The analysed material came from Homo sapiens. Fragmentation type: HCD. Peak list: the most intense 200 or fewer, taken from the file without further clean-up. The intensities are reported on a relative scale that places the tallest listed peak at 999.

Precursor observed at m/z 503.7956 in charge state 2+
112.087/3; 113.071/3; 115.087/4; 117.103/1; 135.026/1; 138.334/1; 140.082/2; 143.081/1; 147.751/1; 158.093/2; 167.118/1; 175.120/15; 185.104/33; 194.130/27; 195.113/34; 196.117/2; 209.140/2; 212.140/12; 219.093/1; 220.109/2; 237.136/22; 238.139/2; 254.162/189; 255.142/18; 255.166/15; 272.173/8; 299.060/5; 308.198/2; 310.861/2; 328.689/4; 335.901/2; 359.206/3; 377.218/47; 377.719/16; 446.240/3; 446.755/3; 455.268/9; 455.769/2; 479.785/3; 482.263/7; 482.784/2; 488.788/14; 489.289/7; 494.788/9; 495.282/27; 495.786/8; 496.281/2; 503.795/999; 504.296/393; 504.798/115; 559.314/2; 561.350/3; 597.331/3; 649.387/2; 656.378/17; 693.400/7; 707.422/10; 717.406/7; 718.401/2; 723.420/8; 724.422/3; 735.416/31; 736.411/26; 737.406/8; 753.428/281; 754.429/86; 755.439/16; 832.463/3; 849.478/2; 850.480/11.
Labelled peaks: prec(2+) = 503.795; prec(2+) iso1 = 504.296; y7 = 753.428; b2 = 254.162; prec(2+) iso2 = 504.798; y7 iso1 = 754.429; y7(2+) = 377.218; PP internal = 195.113; b7 = 735.416; prec-NH3(2+) = 495.282; b2-NH3 = 237.136; y6 = 656.378; y7(2+) iso1 = 377.719; y7 iso2 = 755.439; y1 = 175.120; b2 iso1 = 255.166; a7 = 707.422; prec-H2O(2+) = 494.788; y8(2+) = 455.268; prec-NH3(2+) iso1 = 495.786; y2 = 272.173; b7-H2O = 717.406; PPISS internal = 482.263; y6(2+) = 328.689; y4 = 446.240; b5 = 561.350; y3 = 359.206; y8-NH3(2+) = 446.755; imm. R-NH3 = 112.087; b8 = 832.463; PP internal iso1 = 196.117; y8(2+) iso1 = 455.769; PPI internal = 308.198; b2-NH3 iso1 = 238.139; y1-NH3 = 158.093; PP-CO internal = 167.118
Likeliest peptide: PRPPISSPR
Est. probability: 0.99
Formula: C44H75N15O12; Precursor mass error: +4.6 ppm; Bond coverage: 7 of 8; Precursor neutral mass: 1005.577 Da; Order not fixed by the main ion series: P4-I5